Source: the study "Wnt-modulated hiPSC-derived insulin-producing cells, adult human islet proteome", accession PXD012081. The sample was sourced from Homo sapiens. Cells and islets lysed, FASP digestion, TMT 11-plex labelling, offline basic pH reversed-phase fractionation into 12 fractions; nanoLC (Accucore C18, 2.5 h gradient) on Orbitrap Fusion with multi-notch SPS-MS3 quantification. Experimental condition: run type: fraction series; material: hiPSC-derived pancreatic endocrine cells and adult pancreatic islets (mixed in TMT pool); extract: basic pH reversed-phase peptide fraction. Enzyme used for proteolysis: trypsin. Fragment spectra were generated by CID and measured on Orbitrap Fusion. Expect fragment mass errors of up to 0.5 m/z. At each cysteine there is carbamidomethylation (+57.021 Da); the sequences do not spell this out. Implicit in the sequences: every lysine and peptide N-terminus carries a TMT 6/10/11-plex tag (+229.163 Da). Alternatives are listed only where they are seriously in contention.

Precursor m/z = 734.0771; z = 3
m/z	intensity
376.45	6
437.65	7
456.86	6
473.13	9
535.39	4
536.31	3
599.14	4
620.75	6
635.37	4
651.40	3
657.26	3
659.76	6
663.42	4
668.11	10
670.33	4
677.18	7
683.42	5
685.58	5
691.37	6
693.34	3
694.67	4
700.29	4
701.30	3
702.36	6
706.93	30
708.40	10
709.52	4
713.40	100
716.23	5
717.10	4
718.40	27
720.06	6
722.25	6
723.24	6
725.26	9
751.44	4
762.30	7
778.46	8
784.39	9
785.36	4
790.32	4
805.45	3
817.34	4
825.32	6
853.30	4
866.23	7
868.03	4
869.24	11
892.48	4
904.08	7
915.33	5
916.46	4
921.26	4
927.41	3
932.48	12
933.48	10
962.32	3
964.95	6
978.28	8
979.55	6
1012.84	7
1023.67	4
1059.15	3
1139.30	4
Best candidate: IGYQVTAM(+15.99)IGHTNVVVPR
P(correct): 90%
PTMs: oxidation on M8
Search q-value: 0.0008
Taxon: Homo sapiens
Precursor neutral mass: 2199.209 Da
Peak labels:
376.45	6	n/a
437.65	7	n/a
456.86	6	n/a
473.13	9	n/a
535.39	4	a3
536.31	3	n/a
599.14	4	n/a
620.75	6	n/a
635.37	4	n/a
651.40	3	n/a
657.26	3	n/a
659.76	6	n/a
663.42	4	n/a
668.11	10	n/a
670.33	4	n/a
677.18	7	n/a
683.42	5	y6
685.58	5	n/a
691.37	6	b4
693.34	3	n/a
694.67	4	n/a
700.29	4	n/a
701.30	3	n/a
702.36	6	n/a
706.93	30	n/a
708.40	10	n/a
709.52	4	n/a
713.40	100	n/a
716.23	5	n/a
717.10	4	n/a
718.40	27	n/a
720.06	6	n/a
722.25	6	n/a
723.24	6	n/a
725.26	9	n/a
751.44	4	n/a
762.30	7	n/a
778.46	8	n/a
784.39	9	y7
785.36	4	y7+i
790.32	4	b5
805.45	3	n/a
817.34	4	n/a
825.32	6	n/a
853.30	4	n/a
866.23	7	n/a
868.03	4	n/a
869.24	11	n/a
892.48	4	n/a
904.08	7	n/a
915.33	5	n/a
916.46	4	n/a
921.26	4	n/a
927.41	3	n/a
932.48	12	n/a
933.48	10	n/a
962.32	3	n/a
964.95	6	n/a
978.28	8	n/a
979.55	6	n/a
1012.84	7	n/a
1023.67	4	n/a
1059.15	3	n/a
1139.30	4	n/a